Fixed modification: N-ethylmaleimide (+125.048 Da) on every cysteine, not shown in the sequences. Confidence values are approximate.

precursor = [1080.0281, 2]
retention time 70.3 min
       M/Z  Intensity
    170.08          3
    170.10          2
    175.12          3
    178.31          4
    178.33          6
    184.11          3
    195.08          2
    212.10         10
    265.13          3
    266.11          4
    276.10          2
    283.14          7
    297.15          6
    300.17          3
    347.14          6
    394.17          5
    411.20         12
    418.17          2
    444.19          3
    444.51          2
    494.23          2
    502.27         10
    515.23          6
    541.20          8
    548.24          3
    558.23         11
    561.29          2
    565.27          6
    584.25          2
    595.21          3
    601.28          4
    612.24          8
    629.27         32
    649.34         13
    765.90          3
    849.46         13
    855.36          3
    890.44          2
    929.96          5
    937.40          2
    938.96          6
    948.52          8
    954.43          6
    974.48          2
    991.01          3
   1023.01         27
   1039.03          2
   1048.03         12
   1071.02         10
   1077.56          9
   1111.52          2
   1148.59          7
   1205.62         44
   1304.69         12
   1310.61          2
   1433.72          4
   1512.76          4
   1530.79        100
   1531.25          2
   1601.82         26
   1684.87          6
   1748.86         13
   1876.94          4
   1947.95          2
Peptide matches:
1. NPAQM(+15.99)APEVGAEVSLFGGNVR | 99%
Elemental formula: C92H147N27O31S
Share of listed intensity explained: 92%
Backbone bonds with an ion: 16 of 20
Measured neutral mass: 2158.042 Da
Residues the ladder does not order: S14-L15, G17-V20
Assigned peaks: y1 (175.12) | a2 (184.11) | b2-17 (195.08) | b2 (212.10) | b3-18 (265.13) | b3-17 (266.11) | int QM(+15.99) (276.10) | b3 (283.14) | int PAQ (297.15) | int AQM(+15.99) (347.14) | b4-17 (394.17) | b4 (411.20) | int AQM(+15.99)A (418.17) | int PAQM(+15.99) (444.19) | b5-64 (494.23) | y5 (502.27) | int PAQM(+15.99)A (515.23) | b5-17 (541.20) | b5 (558.23) | b6-64 (565.27) | a6 (601.28) | b6-17 (612.24) | b6 (629.27) | y6 (649.34) | y15^2 (765.90) | y8 (849.46) | b8 (855.36) | y18-18^2 (929.96) | b9-17 (937.40) | y18^2 (938.96) | y9 (948.52) | b9 (954.43) | y19^2 (974.48) | y20-64^2 (991.01) | y20^2 (1023.01) | p-64^2 (1048.03) | p-18^2 (1071.02) | y10 (1077.56) | y11 (1148.59) | y12 (1205.62) | y13 (1304.69) | b13 (1310.61) | y14 (1433.72) | y15-18 (1512.76) | y15 (1530.79) | y16 (1601.82) | y17-64 (1684.87) | y17 (1748.86) | y19 (1947.95)

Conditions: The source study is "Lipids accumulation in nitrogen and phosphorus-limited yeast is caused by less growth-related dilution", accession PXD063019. The study covers Yarrowia lipolytica and Rhodotorula toruloides. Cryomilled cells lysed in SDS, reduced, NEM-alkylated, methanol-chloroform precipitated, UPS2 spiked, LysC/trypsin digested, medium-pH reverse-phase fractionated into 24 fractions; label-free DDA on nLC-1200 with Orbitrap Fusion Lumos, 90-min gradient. Experimental condition: strain: IFO0880; material: cells; method: label-free data-dependent acquisition, Orbitrap Fusion Lumos. The digestion used trypsin. The experiment used HCD for fragmentation.